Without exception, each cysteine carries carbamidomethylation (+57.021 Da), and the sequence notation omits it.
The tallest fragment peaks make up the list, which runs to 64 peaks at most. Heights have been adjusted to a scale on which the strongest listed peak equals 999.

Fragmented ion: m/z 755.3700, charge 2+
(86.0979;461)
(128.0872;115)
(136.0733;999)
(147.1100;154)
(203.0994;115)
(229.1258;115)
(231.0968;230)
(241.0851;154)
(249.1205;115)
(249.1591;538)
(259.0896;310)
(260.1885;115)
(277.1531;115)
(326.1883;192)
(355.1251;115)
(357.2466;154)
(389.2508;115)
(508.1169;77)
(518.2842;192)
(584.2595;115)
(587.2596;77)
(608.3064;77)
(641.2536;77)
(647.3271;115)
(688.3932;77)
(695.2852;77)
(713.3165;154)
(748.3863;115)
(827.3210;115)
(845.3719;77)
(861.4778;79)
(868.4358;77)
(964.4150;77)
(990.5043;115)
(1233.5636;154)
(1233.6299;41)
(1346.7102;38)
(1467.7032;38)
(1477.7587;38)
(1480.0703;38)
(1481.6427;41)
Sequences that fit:
1) YLGGEELTEEEIK, 99%
Modified residues: none | Molecular formula: C66H104N14O26 | Monoisotopic mass: 1508.7246 Da | Error: +0.5 ppm | Share of listed intensity explained: 69% | Cleavages seen: 10 of 12 | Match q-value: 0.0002 | Observed mass: 1508.725 Da
Fragment assignments:
(86.0979;461) = imm L/I
(128.0872;115) = ?
(136.0733;999) = imm Y
(147.1100;154) = y1
(203.0994;115) = internal-TE-CO
(229.1258;115) = ?
(231.0968;230) = internal-TE
(241.0851;154) = internal-EE-H2O
(249.1205;115) = ?
(249.1591;538) = a2
(259.0896;310) = internal-EE
(260.1885;115) = y2
(277.1531;115) = b2
(326.1883;192) = ?
(355.1251;115) = ?
(357.2466;154) = ?
(389.2508;115) = y3
(508.1169;77) = ?
(518.2842;192) = y4
(584.2595;115) = ?
(587.2596;77) = ?
(608.3064;77) = y11-H2O^2
(641.2536;77) = ?
(647.3271;115) = y5
(688.3932;77) = ?
(695.2852;77) = ?
(713.3165;154) = ?
(748.3863;115) = y6
(827.3210;115) = ?
(845.3719;77) = b8-H2O
(861.4778;79) = y7
(868.4358;77) = ?
(964.4150;77) = ?
(990.5043;115) = y8
(1233.5636;154) = y11
(1233.6299;41) = ?
(1346.7102;38) = y12
(1467.7032;38) = ?
(1477.7587;38) = ?
(1480.0703;38) = ?
(1481.6427;41) = ?

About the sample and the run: Phosphopeptide enrichment by HAMMOC (hydroxy acid-modified metal oxide chromatography) followed by LC-MS/MS; some runs analyse a precipitate fraction. The sample was digested using trypsin.